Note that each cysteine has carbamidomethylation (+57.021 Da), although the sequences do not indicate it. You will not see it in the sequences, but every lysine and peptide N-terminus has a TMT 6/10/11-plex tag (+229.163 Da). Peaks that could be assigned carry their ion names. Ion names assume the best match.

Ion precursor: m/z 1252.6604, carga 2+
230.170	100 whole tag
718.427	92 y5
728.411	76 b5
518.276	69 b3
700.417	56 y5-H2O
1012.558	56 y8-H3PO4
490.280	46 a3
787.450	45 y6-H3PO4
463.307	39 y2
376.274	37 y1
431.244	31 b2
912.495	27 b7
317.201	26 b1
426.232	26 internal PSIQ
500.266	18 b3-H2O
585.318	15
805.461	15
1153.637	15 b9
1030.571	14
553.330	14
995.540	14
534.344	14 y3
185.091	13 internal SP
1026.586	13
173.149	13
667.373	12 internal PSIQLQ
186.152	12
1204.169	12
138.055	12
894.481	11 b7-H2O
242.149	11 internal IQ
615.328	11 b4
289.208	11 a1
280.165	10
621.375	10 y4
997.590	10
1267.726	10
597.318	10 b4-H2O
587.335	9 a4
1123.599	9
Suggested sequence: SNSPLPSIQLQPQS(+79.97)PSASK (very high)
Modifications: phosphorylation on S14 | Formula: C100[13C]8H181N26[15N]2O37P | Monoisotopic mass: 2503.3089 Da | Intensity explained: 83% | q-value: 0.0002 | Protein: Protocadherin-1 (PCDH1, Q08174) | Taxon: Homo sapiens | Order not fixed by the main ion series: P6-S7, I8-Q9, L10-S14

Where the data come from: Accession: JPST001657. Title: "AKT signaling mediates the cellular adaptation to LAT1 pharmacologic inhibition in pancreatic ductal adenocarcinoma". Source species: Homo sapiens. Protease used: trypsin. The instrument was Q Exactive.